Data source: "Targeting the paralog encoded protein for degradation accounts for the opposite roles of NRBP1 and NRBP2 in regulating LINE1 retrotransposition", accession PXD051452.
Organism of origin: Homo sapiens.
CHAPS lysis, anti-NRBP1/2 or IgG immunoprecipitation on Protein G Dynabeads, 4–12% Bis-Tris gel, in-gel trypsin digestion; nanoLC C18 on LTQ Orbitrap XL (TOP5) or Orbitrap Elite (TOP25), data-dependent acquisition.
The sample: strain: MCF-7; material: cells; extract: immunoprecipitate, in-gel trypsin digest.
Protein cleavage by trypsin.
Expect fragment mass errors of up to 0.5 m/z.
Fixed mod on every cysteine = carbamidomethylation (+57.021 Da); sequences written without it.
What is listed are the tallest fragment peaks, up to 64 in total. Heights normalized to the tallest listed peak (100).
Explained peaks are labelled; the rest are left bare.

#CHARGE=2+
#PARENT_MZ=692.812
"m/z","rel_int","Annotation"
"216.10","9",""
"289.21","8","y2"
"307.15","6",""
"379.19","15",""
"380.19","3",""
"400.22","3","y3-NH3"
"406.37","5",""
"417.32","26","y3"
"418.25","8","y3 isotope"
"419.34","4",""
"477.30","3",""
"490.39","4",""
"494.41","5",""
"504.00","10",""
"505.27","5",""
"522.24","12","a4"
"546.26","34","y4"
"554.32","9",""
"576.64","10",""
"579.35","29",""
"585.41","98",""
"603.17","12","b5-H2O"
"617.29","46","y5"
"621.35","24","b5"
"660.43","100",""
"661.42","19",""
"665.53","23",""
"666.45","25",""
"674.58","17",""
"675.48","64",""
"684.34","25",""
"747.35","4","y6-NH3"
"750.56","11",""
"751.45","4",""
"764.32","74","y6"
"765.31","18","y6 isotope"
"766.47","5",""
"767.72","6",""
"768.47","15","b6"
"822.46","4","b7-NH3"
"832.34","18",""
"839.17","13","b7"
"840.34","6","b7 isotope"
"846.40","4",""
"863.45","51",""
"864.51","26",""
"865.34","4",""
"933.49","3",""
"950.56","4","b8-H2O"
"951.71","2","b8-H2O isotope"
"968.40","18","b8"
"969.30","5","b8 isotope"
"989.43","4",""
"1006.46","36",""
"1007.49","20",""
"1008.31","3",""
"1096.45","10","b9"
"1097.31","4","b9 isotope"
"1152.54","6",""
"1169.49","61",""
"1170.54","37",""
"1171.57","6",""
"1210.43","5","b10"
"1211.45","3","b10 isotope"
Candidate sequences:
#1 EQYEAM(ox)AEKNR, 99%
Mods: oxidation on M6; Elemental formula: C56H89N17O22S; Theoretical neutral mass: 1383.6089 Da; Matched intensity: 31%; Bond coverage: 6 of 10; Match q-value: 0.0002; Neutral mass: 1383.609 Da